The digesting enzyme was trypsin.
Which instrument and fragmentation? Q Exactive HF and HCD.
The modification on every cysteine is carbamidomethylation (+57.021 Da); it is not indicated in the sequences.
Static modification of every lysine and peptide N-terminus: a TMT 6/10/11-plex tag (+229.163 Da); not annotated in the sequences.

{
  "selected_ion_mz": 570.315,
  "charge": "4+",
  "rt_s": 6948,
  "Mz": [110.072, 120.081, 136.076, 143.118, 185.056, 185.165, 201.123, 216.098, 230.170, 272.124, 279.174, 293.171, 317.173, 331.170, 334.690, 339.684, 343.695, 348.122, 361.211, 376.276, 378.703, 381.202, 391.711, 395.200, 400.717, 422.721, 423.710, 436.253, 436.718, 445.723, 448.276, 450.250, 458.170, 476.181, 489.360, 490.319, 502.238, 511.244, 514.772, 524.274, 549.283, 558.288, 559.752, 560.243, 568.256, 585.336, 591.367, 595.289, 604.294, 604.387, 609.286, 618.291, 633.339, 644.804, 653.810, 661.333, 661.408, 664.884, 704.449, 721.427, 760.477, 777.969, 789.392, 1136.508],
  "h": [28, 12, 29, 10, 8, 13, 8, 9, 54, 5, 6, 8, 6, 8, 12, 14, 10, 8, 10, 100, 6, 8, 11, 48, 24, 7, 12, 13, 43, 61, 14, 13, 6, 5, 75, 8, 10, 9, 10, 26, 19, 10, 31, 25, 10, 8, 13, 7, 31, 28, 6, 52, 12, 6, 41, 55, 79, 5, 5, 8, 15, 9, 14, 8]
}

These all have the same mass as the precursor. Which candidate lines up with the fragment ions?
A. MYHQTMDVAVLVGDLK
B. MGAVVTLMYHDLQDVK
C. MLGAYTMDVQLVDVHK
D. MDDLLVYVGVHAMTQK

MYHQTMDVAVLVGDLK, listed as A.

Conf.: 99%
Peak annotations:
mz,ion
376.276,y1
661.408,y4
489.360,y2
445.723,b5^2
661.333,b3
230.170,tag ion
618.291,b8^2
395.200,b4^2
436.718,b5-H2O^2
653.810,b9^2
559.752,b7-H2O^2
136.076,Imm-Y
110.072,Imm-H
604.387,y3
524.274,b2
560.243,b7-NH3^2
760.477,y5
789.392,b4
633.339,a3
502.238,b6-H2O^2
361.211,b1
511.244,b6^2
348.122,internal TMD
331.170,b3^2
1136.508,b7
609.286,b8-H2O^2
644.804,b9-H2O^2
476.181,internal QTMD
272.124,internal VGD